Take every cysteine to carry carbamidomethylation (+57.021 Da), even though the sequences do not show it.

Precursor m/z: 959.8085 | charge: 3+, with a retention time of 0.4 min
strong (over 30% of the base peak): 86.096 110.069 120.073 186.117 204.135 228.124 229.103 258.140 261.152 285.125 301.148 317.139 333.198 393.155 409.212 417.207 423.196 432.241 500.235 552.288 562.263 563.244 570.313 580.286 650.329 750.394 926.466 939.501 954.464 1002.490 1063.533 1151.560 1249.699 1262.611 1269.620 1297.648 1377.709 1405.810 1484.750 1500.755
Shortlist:
#1 INNTHFQFLFDFGMRMNFGKLDGK (fairly high, 90%)
Modified residues: none
Elemental formula: C132H193N35O34S2
Error: +5.1 ppm
Share of listed intensity explained: 30%
Bonds covered: 6 of 23
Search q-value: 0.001
Neutral mass: 2876.404 Da
Assigned peaks: 580.286: b5+, 204.135: y2+, 1500.755: y13+, 86.096: Imm-L/I, 110.069: Imm-H, 301.148: y3-H2O+, 432.241: y4+, 562.263: b5-H2O+, 552.288: a5+, 1002.490: b8+, 1262.611: b10+

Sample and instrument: Experimental condition: organism: Helicobacter pylori. The peptides come from proteins digested with trypsin.